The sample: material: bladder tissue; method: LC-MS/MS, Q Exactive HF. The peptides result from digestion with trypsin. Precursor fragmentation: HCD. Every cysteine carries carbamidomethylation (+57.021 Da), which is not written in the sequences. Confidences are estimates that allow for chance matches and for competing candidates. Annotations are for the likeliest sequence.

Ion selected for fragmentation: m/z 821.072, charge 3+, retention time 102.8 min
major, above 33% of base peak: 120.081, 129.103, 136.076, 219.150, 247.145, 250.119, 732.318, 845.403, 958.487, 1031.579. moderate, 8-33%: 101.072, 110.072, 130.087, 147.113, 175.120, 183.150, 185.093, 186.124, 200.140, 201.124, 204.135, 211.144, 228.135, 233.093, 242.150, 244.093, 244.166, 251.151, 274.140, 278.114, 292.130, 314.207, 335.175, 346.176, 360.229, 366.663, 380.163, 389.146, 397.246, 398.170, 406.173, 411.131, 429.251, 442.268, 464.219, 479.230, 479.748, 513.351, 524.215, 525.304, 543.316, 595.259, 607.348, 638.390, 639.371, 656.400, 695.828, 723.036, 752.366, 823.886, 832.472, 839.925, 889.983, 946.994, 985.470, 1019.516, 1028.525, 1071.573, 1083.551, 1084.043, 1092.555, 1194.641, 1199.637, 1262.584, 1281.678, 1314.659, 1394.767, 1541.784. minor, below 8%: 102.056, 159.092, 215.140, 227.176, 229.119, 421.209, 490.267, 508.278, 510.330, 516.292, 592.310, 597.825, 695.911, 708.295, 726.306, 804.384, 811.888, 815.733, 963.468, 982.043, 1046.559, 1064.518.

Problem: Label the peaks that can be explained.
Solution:
- 147.113: y1
- 204.135: y2
- 335.175: y3
- 464.219: y4
- 595.259: y5
- 732.318: y6
- 366.663: y6^2
- 845.403: y7
- 958.487: y8
- 479.748: y8^2
- 1071.573: y9
- 1199.637: y10
- 1314.659: y11
- 1541.784: y13
- 839.925: y14^2
- 946.994: y16^2
- 1028.525: y17^2
- 1092.555: y18^2
- 278.114: b2
- 406.173: b3
- 1262.584: b10
- 695.828: b11^2
- 752.366: b12^2
- 129.103: y1-H2O
- 130.087: y1-NH3
- 186.124: y2-H2O
- 1019.516: y17-H2O^2
- 1083.551: y18-H2O^2
- 1084.043: y18-NH3^2
- 389.146: b3-NH3
- 250.119: a2
- 200.140: int. NI-CO
- 201.124: int. ID-CO
- 215.140: int. TL
- 227.176: int. LL
- 228.135: int. NI
- 229.119: int. ID
- 242.150: int. QL
- 244.093: int. DQ
- 251.151: int. LH
- 292.130: int. YQ
- 101.072: imm. Q
- 102.056: imm. E
- 110.072: imm. H
- 136.076: imm. Y

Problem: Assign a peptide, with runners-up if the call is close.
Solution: NYQYTLHNIDQLLIHMEMGK
Confidence: 0.99

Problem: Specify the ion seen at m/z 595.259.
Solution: Peak m/z 595.259 -> y5: the last 5 residues (MEMGK), charge 1+.

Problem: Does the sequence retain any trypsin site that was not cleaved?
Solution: No site was missed.

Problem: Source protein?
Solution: Zinc finger FYVE domain-containing protein 16 (ZFYVE16, Q7Z3T8), residues 1234 to 1253.

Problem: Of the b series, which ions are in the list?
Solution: b2, b3, b10, b11 and b12.